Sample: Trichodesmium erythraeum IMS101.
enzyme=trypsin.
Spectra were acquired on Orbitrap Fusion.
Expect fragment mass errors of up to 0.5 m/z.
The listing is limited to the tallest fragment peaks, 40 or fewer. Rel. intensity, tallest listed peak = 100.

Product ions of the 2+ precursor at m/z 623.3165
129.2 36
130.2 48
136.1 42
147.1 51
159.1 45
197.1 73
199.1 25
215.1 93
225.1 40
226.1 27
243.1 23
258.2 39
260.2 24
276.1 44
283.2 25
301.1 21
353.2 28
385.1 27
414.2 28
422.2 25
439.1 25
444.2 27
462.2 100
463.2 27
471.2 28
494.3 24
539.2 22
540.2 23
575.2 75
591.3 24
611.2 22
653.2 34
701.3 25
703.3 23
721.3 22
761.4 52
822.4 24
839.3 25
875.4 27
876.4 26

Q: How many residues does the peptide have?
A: 9 residues.

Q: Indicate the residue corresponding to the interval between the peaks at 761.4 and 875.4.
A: Difference 114.0, in line with asparagine (N) (residue mass 114.0).

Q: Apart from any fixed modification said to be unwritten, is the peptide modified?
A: No modification to report.

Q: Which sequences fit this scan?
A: ELQNWIWEK, 99%

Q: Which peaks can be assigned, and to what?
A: 462.2 y_3, 215.1 a_2, 575.2 y_4, 761.4 y_5, 147.1 y_1, 159.1 imm W, 276.1 y_2, 225.1 b_2-H2O, 653.2 b_5-H2O, 353.2 b_3-H2O, 463.2 y_3+i, 875.4 y_6, 444.2 y_3-H2O, 243.1 b_2

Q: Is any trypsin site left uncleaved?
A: No site was missed.

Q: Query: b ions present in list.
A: b2.

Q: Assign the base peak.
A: The peak at m/z 462.2 is assigned to y_3, which represents the last 3 residues (WEK), charge 1+.

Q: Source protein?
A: TPR repeat (Tery_4958, Q10V52), residues 1247 to 1255; number of other genes with the same peptide: 1.